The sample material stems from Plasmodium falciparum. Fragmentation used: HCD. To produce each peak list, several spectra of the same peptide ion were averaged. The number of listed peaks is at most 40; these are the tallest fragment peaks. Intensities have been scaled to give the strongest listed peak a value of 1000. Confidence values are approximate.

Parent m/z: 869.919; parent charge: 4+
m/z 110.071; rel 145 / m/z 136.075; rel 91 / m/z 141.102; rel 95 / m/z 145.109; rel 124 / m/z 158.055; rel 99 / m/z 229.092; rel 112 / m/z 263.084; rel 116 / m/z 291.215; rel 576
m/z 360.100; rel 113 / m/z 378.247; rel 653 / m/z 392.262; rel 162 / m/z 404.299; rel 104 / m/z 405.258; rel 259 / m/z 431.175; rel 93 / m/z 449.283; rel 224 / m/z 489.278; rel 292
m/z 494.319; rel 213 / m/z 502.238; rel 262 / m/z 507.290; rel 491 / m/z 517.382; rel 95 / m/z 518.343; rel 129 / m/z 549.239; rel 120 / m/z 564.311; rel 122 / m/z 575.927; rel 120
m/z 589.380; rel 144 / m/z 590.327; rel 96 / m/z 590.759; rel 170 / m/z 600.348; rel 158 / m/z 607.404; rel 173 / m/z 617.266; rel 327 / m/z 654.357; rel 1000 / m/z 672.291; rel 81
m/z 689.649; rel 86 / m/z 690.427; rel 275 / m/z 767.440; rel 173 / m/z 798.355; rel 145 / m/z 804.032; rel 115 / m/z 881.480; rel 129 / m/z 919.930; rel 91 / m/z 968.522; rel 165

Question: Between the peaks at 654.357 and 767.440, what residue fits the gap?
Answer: Observed 113.083, residue mass 113.084, matched to leucine or isoleucine (L/I).

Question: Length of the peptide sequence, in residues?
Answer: Its length is 27 residues.

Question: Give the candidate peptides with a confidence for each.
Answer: [+144.1021]-QNDDHTNQTYIHNINNLDDVSNLFESK[+144.1021]
Assignment confidence: 99%

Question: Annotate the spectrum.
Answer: [(291.215, "y1"), (378.247, "y2"), (507.290, "y3"), (654.357, "y4"), (767.440, "y5"), (881.480, "y6"), (968.522, "y7"), (502.238, "b3"), (617.266, "b4"), (549.239, "b8^2"), (575.927, "b13^3"), (919.930, "b14^2"), (689.649, "b16^3"), (804.032, "b19^3"), (489.278, "y3-18"), (590.759, "b9-18^2"), (672.291, "b10-18^2"), (229.092, "internal-NN"), (110.071, "imm. H"), (136.075, "imm. Y"), (145.109, "whole tag")]

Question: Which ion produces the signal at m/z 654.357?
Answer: At m/z 654.357: y4, corresponding to the last 4 residues (FESK), charge 1+.

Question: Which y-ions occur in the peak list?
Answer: y1, y2, y3, y4, y5, y6 and y7.

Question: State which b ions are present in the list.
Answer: b3, b4, b8, b13, b14, b16 and b19.